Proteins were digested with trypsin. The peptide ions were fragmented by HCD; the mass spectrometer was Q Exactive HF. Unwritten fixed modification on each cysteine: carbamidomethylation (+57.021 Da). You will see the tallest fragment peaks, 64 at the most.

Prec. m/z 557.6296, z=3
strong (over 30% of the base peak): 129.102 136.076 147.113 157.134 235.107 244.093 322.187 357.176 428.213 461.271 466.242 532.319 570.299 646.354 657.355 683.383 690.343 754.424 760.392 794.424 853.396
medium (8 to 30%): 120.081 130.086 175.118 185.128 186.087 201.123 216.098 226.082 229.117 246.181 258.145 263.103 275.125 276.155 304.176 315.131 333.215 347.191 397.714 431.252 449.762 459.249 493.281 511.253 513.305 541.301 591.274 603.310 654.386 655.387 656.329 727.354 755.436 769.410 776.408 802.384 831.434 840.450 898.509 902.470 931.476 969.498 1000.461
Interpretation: LANEILDAANNAGASVK (0.99)
PTMs: none | Molecular formula: C70H119N21O26 | Calculated monoisotopic mass: 1669.8635 Da | Precursor mass error: +2.1 ppm | Matched intensity: 36% | Bonds covered: 12 of 16 | Observed mass: 1669.867 Da | Order not fixed by the main ion series: L1-A2, N3-E4, N11-A12, G13-A14
Peak labels: 147.113 y1; 246.181 y2; 333.215 y3; 461.271 y5; 646.354 y7; 760.392 y8; 831.434 y9; 902.470 y10; 185.128 b2; 428.213 b4; 541.301 b5; 654.386 b6; 769.410 b7; 840.450 b8; 129.102 y1-H2O; 130.086 y1-NH3; 258.145 y6-NH3++; 1000.461 y11-NH3; 157.134 a2; 513.305 a5; 216.098 internal GAS; 315.131 internal ANE; 357.176 internal NEI